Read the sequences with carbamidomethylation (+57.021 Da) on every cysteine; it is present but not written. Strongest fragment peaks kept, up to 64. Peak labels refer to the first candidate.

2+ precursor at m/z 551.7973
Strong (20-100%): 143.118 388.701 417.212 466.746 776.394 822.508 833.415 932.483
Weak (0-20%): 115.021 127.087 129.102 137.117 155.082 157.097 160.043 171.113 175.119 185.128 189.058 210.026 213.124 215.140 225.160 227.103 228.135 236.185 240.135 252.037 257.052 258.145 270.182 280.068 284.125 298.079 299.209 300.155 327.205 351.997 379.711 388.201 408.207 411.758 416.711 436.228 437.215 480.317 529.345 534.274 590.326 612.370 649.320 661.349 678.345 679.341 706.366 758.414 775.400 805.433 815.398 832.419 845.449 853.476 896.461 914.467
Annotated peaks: 185.128 y1+ +R[Label:13C(6)15N(4)], 300.155 y2+ +D, 437.215 y3+ +H, 679.341 y5+ +EL, 776.394 y6+ +P, 388.701 y6++, 833.415 y7+ +G, 417.212 y7++, 932.483 y8+ +V, 466.746 y8++, 171.113 b2+ +GL, 270.182 b3+ +V, 327.205 b4+ +G, 815.398 y7-H2O+, 408.207 y7-H2O++, 914.467 y8-H2O+, 143.118 a2+, 299.209 a4+, 127.087 int. GP-CO, 129.102 int. VG-CO, 155.082 int. GP, 157.097 int. VG, 227.103 int. PE, 284.125 int. GPE
Leading candidate: GLVGPELHDR[Label:13C(6)15N(4)]
Probability: 99%
Close rivals: -
PTMs: a heavy SILAC label on R10
Elemental formula: C41[13C]6H77N11[15N]4O15
Error: -0.5 ppm
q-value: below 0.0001
From protein: Plectin (PLEC, Q15149)
Residues: 3888-3897

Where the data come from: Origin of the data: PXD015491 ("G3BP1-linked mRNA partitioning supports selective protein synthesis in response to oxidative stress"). The sample originates from Homo sapiens. The study asks how the stress granule nucleator G3BP1 partitions mRNAs and proteins under arsenite-induced oxidative stress in prostate cancer PC-3 cells. For proteomics, APEX proximity labelling compared heavy SILAC cells expressing APEX-G3BP1 with light SILAC cells expressing empty APEX vector, with or without arsenite. Biotinylated proteins were pulled down with streptavidin and the light and heavy samples were mixed per run. Recorded for this sample: strain: PC-3; material: cells; extract: streptavidin pull-down of APEX-biotinylated proteins; silac mix: light empty-vector APEX control and heavy APEX-G3BP1. Digestion enzyme: trypsin. For these measurements the instrument was Orbitrap Fusion Lumos and fragmentation was done by HCD.